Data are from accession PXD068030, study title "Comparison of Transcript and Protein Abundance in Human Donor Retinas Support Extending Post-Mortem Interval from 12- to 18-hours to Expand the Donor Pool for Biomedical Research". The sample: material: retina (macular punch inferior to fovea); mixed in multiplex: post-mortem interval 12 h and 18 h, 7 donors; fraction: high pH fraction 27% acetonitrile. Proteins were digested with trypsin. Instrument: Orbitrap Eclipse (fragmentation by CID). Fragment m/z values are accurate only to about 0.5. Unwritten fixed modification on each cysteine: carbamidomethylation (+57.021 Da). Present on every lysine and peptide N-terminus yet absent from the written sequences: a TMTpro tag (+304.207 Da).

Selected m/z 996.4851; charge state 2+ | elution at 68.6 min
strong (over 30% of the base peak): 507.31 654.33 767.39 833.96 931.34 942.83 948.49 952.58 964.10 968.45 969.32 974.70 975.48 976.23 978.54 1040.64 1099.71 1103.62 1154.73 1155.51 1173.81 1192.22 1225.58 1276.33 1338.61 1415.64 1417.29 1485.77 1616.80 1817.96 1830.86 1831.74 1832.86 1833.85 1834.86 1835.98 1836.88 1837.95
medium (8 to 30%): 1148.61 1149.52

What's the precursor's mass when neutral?
1990.956 Da. Working: subtract the proton mass 1.00728 from the m/z, then multiply by 2.

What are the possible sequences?
AMFINYEQVNMGDR
Est. probability: 0.99
Other contenders: none close

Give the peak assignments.
1338.61 -> y_11 | 1817.96 -> b_13 | 1225.58 -> y_10 | 654.33 -> b_3 | 1485.77 -> y_12 | 1173.81 -> b_7 | 1616.80 -> y_13 | 767.39 -> b_4 | 507.31 -> b_2 | 948.49 -> y_8

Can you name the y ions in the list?
y8, y10, y11, y12 and y13.

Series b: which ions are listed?
b2, b3, b4, b7 and b13.

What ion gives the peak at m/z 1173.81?
Ion: b_7. m/z: 1173.81. Corresponds to the first 7 residues (AMFINYE), charge 1+.